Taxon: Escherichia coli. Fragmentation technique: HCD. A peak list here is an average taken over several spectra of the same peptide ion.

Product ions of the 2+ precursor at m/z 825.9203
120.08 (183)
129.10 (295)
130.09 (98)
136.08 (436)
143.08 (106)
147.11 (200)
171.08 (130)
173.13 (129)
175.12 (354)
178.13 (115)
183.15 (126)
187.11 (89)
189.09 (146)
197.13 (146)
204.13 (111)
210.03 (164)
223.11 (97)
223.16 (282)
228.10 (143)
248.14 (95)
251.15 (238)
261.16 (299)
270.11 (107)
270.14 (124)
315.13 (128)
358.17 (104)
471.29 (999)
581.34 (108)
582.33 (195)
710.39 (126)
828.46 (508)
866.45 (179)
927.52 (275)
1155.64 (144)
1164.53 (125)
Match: STGSYS[+27.9949]LVTQQPLGGK
Conf.: 99%
Monoisotopic mass: 1649.8261 Da
Share of listed intensity explained: 62%
Bond coverage: 8 of 15
Taxon: Escherichia coli
Peak labels: 129.10 [y1-H2O+], 130.09 [y1-NH3+], 136.08 [Imm-Y], 147.11 [y1+], 171.08 [b2-H2O+], 187.11 [y2-NH3+], 189.09 [b2+], 204.13 [y2+], 228.10 [b3-H2O+], 261.16 [y3+], 315.13 [b4-H2O+], 358.17 [int(TQQ)], 471.29 [y5+], 582.33 [y6-NH3+], 710.39 [y7-NH3+], 828.46 [y8+], 927.52 [y9+], 1155.64 [y11+]